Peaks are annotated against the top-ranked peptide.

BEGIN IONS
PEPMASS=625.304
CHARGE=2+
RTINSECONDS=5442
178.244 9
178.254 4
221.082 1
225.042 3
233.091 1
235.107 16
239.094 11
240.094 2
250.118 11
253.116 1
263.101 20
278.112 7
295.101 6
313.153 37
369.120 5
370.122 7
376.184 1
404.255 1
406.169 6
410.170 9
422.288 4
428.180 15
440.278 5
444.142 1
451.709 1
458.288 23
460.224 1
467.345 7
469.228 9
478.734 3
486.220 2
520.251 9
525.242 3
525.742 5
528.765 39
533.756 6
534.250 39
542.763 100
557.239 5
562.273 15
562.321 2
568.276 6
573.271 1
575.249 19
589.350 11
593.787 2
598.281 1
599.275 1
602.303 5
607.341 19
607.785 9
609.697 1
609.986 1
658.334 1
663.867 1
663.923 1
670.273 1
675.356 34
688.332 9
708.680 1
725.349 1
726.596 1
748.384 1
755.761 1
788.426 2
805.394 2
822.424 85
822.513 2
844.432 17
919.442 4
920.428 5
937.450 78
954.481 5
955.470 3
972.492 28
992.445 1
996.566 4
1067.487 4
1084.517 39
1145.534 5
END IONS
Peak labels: 235.107 -> int. FD-CO, 250.118 -> a2, 263.101 -> int. FD, 278.112 -> b2, 313.153 -> y2, 376.184 -> int. LFD, 406.169 -> b3, 410.170 -> y3-H2O, 428.180 -> y3, 460.224 -> b7-H2O^2, 469.228 -> b7^2, 533.756 -> b8-H2O^2, 534.250 -> b8-NH3^2, 542.763 -> b8^2, 557.239 -> y4-H2O, 562.273 -> b4, 568.276 -> y8^2, 575.249 -> y4, 658.334 -> b5-NH3, 675.356 -> b5, 688.332 -> y5, 805.394 -> b6-NH3, 822.424 -> b6, 844.432 -> y6, 919.442 -> b7-H2O, 920.428 -> b7-NH3, 937.450 -> b7, 954.481 -> y7-H2O, 955.470 -> y7-NH3, 972.492 -> y7, 1067.487 -> b8-NH3, 1084.517 -> b8
First choice: NYQRLFDFF, 0.99
Molecular formula: C61H80N14O15 | Share of listed intensity explained: 74% | Cleavages seen: 8 of 8 | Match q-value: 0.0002 | Species: Homo sapiens

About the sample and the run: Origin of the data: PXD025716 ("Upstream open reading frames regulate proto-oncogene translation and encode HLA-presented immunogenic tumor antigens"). organism=Homo sapiens. Sample conditions: material: CD34-enriched hematopoietic progenitor cells from mobilized blood; clinical group: benign (no hematological malignancy); extract: HLA class I peptides (W6/32 immunoaffinity); method: nano-LC-MS/MS, Orbitrap Fusion Lumos, CID, positive. The peptides were analyzed without enzymatic digestion. How were the ions fragmented? By CID.